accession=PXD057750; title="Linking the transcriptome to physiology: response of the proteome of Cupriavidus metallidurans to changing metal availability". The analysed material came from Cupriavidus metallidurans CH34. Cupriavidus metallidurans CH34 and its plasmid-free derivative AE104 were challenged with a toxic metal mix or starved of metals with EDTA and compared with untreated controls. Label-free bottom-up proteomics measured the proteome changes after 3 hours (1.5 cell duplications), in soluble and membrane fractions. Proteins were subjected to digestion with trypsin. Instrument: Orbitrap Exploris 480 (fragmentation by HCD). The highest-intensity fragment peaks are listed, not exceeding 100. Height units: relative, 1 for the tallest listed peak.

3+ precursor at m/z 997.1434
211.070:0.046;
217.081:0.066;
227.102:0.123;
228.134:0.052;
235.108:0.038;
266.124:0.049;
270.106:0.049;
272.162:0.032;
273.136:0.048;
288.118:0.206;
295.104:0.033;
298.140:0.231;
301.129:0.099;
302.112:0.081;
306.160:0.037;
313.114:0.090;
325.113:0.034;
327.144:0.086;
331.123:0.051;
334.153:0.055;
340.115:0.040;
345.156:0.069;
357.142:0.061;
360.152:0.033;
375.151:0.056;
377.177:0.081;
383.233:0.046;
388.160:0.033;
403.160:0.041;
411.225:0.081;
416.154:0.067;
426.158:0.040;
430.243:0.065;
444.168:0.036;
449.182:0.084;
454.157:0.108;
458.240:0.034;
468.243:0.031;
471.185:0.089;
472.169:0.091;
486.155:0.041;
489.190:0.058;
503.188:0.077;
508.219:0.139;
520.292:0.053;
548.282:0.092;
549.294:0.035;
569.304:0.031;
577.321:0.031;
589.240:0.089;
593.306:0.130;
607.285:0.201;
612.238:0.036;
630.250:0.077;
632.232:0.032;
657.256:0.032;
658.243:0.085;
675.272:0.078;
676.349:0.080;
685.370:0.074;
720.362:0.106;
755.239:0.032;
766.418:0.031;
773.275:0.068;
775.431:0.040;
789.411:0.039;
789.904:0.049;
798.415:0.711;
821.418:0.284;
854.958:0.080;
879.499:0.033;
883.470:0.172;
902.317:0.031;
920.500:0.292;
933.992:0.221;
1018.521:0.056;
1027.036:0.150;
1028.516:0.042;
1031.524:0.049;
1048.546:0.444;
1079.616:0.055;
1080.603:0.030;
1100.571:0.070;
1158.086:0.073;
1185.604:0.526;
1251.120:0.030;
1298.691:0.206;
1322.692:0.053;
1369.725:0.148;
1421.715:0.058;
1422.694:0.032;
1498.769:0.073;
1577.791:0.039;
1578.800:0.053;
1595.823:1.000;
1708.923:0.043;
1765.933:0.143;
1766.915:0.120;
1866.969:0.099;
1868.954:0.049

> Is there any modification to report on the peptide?
None.

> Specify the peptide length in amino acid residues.
Its length is 26 residues.

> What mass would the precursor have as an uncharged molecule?
2988.408 Da [(m/z − 1.00728) × 3].

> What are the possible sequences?
SAESNWDFWTGLPEALHQVTIVMSDR (0.99)

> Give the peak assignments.
y3 +SDR = 377.177, y4 +M = 508.219, y5 +V = 607.285, y6 +I = 720.362, y7 +T = 821.418, y8 +V = 920.500, y9 +Q = 1048.546, y10 +H = 1185.604, y10 2+ = 593.306, y11 +L = 1298.691, y12 +A = 1369.725, y12 2+ = 685.370, y13 +E = 1498.769, y14 +P = 1595.823, y14 2+ = 798.415, y15 +L = 1708.923, y15 2+ = 854.958, y16 +G = 1765.933, y16 2+ = 883.470, y17 +T = 1866.969, y17 2+ = 933.992, y18 2+ +W = 1027.036, y19 2+ +F = 1100.571, y20 2+ +D = 1158.086, y21 2+ +W = 1251.120, b3 +SAE = 288.118, b4 +S = 375.151, b5 +N = 489.190, b6 +W = 675.272, y3-NH3 = 360.152, y9-NH3 = 1031.524, y14-NH3 = 1578.800, y14-H2O 2+ = 789.411, y14-NH3 2+ = 789.904, y18-NH3 2+ = 1018.521, b3-H2O = 270.106, b4-H2O = 357.142, b5-H2O = 471.185, b5-NH3 = 472.169, b6-H2O = 657.256, b6-NH3 = 658.243, b7-NH3 = 773.275, int. ES = 217.081, int. PE = 227.102, int. QV = 228.134, int. HQ = 266.124, int. TGL = 272.162, int. NW-CO = 273.136, int. PEA = 298.140, int. NW = 301.129, int. WD = 302.112, int. FW-CO = 306.160, int. ESN-H2O = 313.114, int. WTG-H2O = 327.144, int. ESN = 331.123, int. FW = 334.153, int. WTG = 345.156, int. SNW = 388.160, int. LPEA = 411.225, int. NWD = 416.154, int. WDF = 449.182, int. WTGL = 458.240, int. SNWD = 503.188, int. PEALH = 548.282

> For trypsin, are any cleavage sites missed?
No missed cleavages.

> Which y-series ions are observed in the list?
y3, y4, y5, y6, y7, y8, y9, y10, y11, y12, y13, y14, y15, y16, y17, y18, y19, y20 and y21.